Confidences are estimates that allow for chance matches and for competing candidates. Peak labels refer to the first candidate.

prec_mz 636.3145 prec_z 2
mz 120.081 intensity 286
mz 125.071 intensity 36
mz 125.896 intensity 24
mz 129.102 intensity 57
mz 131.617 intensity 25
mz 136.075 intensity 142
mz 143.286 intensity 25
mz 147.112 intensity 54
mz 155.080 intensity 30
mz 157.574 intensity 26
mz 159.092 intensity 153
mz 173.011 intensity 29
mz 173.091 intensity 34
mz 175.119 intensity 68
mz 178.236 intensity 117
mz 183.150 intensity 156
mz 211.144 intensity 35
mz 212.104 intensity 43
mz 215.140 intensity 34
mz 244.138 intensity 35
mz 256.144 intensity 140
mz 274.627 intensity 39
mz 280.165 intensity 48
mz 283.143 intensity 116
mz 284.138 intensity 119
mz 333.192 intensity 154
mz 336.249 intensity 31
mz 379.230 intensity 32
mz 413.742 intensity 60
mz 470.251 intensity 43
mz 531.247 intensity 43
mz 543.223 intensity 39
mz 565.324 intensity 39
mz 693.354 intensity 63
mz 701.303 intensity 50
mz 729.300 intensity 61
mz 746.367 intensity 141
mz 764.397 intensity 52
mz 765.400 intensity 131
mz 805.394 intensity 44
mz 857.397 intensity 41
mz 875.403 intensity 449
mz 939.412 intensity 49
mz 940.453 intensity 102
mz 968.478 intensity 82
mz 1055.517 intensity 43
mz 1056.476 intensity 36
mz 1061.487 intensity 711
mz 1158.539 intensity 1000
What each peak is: 147.112 [y1], 333.192 [y2], 470.251 [y3], 746.367 [y5], 875.403 [y6], 1061.487 [y7], 531.247 [y7++], 1158.539 [y8], 211.144 [b2], 129.102 [y1-H2O], 857.397 [y6-H2O], 183.150 [a2], 256.144 [internal PW-CO], 284.138 [internal PW], 543.223 [internal EEFH], 120.081 [imm(F)], 159.092 [imm(W)]
Shortlist:
1. LPWEEFHWK (0.99)
Mods: none
Theoretical neutral mass: 1270.6135 Da
Intensity explained: 67%
Backbone bonds with an ion: 7 of 8

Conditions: The study's record names Spodoptera frugiperda and Trichoplusia ni. Digest: trypsin. Peaks come from MaxQuant's processed lists, in which most multiply charged fragments are given as 1+.